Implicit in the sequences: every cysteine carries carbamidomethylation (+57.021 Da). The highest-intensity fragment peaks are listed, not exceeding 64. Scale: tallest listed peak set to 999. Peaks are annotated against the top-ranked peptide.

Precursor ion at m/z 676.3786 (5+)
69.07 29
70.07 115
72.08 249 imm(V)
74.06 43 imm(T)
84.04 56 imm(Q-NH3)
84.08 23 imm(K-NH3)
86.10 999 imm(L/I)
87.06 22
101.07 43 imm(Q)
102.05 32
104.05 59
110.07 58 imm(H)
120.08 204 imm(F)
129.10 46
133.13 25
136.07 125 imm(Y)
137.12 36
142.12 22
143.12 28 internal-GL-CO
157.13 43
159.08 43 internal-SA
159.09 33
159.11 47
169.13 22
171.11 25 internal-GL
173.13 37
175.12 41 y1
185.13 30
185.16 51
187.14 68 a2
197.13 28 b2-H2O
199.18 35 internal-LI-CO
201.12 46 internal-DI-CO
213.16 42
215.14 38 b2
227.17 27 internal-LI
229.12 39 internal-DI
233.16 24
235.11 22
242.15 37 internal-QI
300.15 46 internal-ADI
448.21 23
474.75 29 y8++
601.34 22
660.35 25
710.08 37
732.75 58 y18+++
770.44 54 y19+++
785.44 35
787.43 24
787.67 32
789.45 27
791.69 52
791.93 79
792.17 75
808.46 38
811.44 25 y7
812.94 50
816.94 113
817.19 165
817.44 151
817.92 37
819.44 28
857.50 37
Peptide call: LTDDHVQFLIYQILRGLKYIHSADIIHR (prob. 0.60)

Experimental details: Source organism: Homo sapiens. The study maps where in the cell proteins are degraded by the proteasome in U2OS osteosarcoma cells. It combines proteasome inhibitor treatment with SILAC quantitative proteomics and subcellular fractionation into nuclear, cytosolic, membrane and cytoskeletal compartments, followed by protein or peptide fractionation before LC-MS. Conditions of this sample: strain: U2OS; material: cells; method: SILAC labelling, Q Exactive. Cleavage enzyme: trypsin. Frag. method: HCD.